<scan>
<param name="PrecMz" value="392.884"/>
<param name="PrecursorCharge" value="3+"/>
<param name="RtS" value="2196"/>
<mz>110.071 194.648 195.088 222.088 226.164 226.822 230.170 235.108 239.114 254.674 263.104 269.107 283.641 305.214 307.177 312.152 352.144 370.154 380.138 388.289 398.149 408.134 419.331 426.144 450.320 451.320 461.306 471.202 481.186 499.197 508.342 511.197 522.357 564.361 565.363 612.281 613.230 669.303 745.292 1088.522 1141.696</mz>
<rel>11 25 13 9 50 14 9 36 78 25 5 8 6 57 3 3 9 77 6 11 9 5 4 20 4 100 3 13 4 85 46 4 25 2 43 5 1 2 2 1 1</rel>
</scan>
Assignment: THMELGGK[TMTpro] - 0.99
Modified residues: a TMTpro tag on K8
Molecular formula: C44[13C]7H86N12[15N]2O15S
Share of listed intensity explained: 75%
Peak identities:
451.320 y1
226.164 y1^2
508.342 y2
254.674 y2^2
565.363 y3
239.114 b2
370.154 b3
499.197 b4
612.281 b5
669.303 b6
352.144 b3-H2O
481.186 b4-H2O
471.202 a4
269.107 internal HM
380.138 internal HME-H2O
398.149 internal HME
110.071 H immonium
305.214 tag ion

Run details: Proteins were cut into peptides with trypsin. The instrument in this experiment was Orbitrap Fusion Lumos.